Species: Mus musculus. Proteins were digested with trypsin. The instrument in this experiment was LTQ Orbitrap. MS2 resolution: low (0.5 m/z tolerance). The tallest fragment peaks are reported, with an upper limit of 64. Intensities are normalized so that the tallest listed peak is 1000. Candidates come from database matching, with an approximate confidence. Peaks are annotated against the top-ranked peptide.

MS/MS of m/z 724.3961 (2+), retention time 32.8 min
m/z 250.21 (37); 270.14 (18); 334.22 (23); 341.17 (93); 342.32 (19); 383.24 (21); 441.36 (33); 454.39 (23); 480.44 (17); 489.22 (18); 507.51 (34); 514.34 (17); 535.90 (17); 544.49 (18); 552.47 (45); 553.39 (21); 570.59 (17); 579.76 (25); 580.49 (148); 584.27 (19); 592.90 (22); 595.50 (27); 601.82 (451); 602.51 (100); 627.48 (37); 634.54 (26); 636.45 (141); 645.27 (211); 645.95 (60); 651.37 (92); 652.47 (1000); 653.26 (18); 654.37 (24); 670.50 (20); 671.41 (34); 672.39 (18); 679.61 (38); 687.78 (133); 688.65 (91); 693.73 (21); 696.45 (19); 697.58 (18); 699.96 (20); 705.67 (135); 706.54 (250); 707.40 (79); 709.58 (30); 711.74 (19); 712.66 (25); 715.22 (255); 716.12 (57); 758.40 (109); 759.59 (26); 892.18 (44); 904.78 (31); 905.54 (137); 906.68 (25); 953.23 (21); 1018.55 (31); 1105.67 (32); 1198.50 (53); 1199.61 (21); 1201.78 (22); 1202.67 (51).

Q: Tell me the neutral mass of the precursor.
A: 1446.778 Da [(m/z − 1.00728) × 2].

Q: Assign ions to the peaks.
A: {"250.21": "y2", "441.36": "y4", "601.82": "y11++", "636.45": "y12-H2O++", "645.27": "y12++", "654.37": "y6-NH3", "671.41": "y6", "715.22": "prec-H2O++", "758.40": "y7", "759.59": "y7 isotope", "905.54": "y8", "906.68": "y8 isotope", "1018.55": "y9", "1105.67": "y10", "1198.50": "b12", "1199.61": "b12 isotope", "1202.67": "y11"}

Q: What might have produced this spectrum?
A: ASSPSLFSTEGK[Label:13C(6)]PK[Label:13C(6)]
Chance of being right: 0.99